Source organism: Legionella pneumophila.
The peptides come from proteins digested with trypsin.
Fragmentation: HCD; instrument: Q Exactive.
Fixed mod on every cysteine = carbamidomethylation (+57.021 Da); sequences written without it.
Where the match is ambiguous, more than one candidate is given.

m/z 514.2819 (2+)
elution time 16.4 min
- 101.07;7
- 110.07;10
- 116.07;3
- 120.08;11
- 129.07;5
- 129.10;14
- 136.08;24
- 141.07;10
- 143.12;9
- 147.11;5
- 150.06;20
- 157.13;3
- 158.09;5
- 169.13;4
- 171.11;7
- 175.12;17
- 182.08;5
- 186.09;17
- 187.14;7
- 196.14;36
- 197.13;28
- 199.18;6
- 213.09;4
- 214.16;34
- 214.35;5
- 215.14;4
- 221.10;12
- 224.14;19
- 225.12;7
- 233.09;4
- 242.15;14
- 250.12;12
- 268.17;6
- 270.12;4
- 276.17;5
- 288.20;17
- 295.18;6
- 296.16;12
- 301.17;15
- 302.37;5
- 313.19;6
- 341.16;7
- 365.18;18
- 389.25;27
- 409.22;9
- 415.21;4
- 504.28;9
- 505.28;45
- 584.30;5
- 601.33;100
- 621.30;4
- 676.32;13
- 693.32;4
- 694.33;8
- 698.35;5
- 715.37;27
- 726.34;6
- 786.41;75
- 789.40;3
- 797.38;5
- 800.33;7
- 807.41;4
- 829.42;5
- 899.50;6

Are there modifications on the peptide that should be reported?
No, none to report.

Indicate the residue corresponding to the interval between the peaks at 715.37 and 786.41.
The match is alanine (A): gap 71.04, residue mass 71.04.

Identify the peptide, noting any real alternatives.
QLANPDLTR, probability 99%

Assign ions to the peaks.
a1 (101.07), y1-NH3 (158.09), y1 (175.12), internal-AN (186.09), internal-LT-CO (187.14), internal-LT-H2O (197.13), internal-PD (213.09), a2 (214.16), internal-LT (215.14), b2-H2O (224.14), b2-NH3 (225.12), b2 (242.15), y2 (276.17), b3-H2O (295.18), b3-NH3 (296.16), y5++ (301.17), b3 (313.19), y3 (389.25), b4-H2O (409.22), y4 (504.28), parent-H2O++ (505.28), y5-NH3 (584.30), y5 (601.33), b6-H2O (621.30), y6-NH3 (698.35), y6 (715.37), y7 (786.41), y8 (899.50)

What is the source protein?
Dot/Icm T4SS effector PpeB (ppeB, A0A128U062), residues 330 to 338 (not unique: other genes encoding it, 4).